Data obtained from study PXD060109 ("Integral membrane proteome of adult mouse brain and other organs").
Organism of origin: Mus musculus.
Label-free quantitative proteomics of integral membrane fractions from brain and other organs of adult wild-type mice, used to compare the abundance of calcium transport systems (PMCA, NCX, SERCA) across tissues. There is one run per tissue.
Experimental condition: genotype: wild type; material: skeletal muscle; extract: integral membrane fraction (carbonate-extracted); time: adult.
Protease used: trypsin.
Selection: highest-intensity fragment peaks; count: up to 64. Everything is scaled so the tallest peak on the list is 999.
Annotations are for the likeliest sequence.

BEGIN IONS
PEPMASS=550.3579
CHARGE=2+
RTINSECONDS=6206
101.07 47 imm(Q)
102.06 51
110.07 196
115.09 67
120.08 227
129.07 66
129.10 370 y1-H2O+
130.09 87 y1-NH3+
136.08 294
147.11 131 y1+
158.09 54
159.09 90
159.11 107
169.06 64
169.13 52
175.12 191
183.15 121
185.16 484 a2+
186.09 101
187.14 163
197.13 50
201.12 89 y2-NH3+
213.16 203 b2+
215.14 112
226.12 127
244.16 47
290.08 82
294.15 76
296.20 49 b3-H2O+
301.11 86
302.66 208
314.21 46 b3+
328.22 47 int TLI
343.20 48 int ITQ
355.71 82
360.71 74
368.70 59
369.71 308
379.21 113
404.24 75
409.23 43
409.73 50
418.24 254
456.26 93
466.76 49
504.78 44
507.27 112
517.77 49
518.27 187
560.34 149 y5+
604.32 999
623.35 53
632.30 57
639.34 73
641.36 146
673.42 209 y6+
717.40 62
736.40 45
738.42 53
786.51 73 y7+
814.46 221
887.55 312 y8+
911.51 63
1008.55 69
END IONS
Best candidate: LVTLITQLAK
Match confidence: 99%
Modifications: none
Calculated monoisotopic mass: 1098.7012 Da
Precursor mass error: +0.0 ppm
Intensity explained: 28%
Probable second peptide in the scan: GQDIKVPPPLPQFGR [z=3] - y1+ 175.12, b2+ 186.09, b3+ 301.11, y3+ 379.21, y4+ 507.27, y5+ 604.32, b6+ 641.36, y6+ 717.40, b7+ 738.42, y7+ 814.46, y8+ 911.51, y9+ 1008.55